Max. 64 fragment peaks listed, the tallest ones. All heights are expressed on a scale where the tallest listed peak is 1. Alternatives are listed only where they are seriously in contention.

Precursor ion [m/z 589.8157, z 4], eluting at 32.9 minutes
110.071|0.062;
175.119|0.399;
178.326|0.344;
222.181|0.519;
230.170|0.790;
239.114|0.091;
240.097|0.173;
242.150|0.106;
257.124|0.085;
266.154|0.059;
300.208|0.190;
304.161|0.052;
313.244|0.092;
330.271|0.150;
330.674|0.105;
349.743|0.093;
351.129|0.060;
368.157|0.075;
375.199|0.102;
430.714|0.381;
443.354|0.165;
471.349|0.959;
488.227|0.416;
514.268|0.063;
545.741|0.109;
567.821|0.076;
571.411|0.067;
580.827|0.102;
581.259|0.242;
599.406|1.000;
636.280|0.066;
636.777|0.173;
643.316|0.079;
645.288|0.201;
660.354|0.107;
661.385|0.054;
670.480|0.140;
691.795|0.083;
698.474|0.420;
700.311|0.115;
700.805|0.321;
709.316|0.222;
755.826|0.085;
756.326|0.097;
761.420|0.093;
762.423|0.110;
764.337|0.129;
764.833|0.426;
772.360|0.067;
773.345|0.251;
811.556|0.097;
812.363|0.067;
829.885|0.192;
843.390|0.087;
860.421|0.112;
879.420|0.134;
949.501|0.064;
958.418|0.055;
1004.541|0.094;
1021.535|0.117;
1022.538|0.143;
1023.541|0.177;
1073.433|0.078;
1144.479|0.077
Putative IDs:
* K[+229.1629]IQVLQQQADDAEERAER [confident]
Formula: C95[13C]4H167N30[15N]O35; Calculated mass: 2355.2345 Da; Precursor mass error: -0.4 ppm; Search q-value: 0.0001; Neutral mass: 2355.234 Da; Residues the ladder does not order: K1-I2, A12-E13
Fragment matches:
m/z 599.406: b(3)+
m/z 471.349: b(2)+
m/z 230.170: whole tag
m/z 764.833: y(13)-NH3++
m/z 698.474: b(4)+
m/z 488.227: y(8)++
m/z 175.119: y(1)+
m/z 430.714: y(7)++
m/z 700.805: y(12)-NH3++
m/z 773.345: y(13)++
m/z 581.259: y(10)++
m/z 709.316: y(12)++
m/z 645.288: y(11)++
m/z 829.885: y(14)++
m/z 300.208: b(3)++
m/z 636.777: y(11)-NH3++
m/z 443.354: a(2)+
m/z 330.271: a(1)+
m/z 670.480: a(4)+
m/z 879.420: y(15)++
m/z 764.337: y(13)-H2O++
m/z 700.311: y(12)-H2O++
m/z 860.421: y(7)+
m/z 545.741: y(9)++
m/z 242.150: internal IQ
m/z 330.674: y(5)++
m/z 375.199: y(3)+
m/z 811.556: b(5)+
m/z 349.743: b(4)++
m/z 843.390: y(7)-NH3+
m/z 257.124: internal QQ
m/z 643.316: y(5)-NH3+
m/z 1144.479: y(10)-NH3+
m/z 772.360: y(6)-NH3+
m/z 571.411: a(3)+
m/z 636.280: y(11)-H2O++
m/z 514.268: y(4)-NH3+
m/z 266.154: y(4)++
m/z 958.418: y(8)-NH3+
m/z 304.161: y(2)+

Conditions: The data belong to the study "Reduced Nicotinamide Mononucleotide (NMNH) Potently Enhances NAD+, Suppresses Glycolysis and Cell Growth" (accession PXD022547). The sample was sourced from Homo sapiens. Recorded for this sample: material: cultured cells. Protein digestion was performed with trypsin. Mass spectrometer Orbitrap Fusion Lumos, fragmentation HCD.